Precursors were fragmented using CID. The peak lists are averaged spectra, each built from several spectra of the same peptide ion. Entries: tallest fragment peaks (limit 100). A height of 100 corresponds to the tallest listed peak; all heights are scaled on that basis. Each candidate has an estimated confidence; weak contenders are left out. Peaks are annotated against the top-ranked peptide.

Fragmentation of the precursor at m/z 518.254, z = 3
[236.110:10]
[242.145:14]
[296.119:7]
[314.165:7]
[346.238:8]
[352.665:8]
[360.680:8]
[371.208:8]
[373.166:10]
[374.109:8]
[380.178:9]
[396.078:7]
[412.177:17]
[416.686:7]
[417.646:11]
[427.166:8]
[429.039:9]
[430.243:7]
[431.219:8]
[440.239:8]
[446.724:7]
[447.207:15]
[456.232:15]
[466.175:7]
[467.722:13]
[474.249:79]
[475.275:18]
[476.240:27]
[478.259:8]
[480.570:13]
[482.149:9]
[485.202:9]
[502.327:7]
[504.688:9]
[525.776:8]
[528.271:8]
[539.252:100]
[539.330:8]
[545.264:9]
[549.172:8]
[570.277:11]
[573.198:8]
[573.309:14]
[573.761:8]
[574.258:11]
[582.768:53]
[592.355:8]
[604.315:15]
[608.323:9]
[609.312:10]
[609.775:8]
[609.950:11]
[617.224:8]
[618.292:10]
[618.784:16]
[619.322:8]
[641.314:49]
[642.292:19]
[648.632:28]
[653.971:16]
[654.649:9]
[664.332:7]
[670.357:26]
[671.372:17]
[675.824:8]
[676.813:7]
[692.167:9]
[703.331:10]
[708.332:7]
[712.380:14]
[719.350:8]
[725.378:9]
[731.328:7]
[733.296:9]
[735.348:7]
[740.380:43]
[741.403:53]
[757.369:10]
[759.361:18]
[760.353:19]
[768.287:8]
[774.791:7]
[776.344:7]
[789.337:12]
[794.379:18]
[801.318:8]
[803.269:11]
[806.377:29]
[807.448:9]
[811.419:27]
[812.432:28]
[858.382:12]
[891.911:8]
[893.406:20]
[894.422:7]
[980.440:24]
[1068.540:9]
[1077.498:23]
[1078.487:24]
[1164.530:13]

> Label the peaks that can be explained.
mz,ion
346.238,y(3) +AKK
475.275,y(4) +E
604.315,y(5) +E
719.350,y(6) +D
806.377,y(7) +S
893.406,y(8) +S
447.207,y(8)^2
980.440,y(9) +S
1077.498,y(10) +P
539.252,y(10)^2
1164.530,y(11) +S
582.768,y(11)^2
618.292,y(12)^2 +A
703.331,y(14)^2 +GL
476.240,b(5)
573.309,b(6) +P
1078.487,b(11)
789.337,y(7)-NH3
573.761,y(11)-H2O^2
574.258,y(11)-NH3^2
609.775,y(12)-NH3^2
371.208,b(4)-H2O
242.145,GLA internal
374.109,DEE internal
894.422,y(8) isotope

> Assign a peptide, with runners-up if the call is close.
#1 FGLASPSSSDEEAKK | confident

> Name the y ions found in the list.
y3, y4, y5, y6, y7, y8, y9, y10, y11, y12 and y14.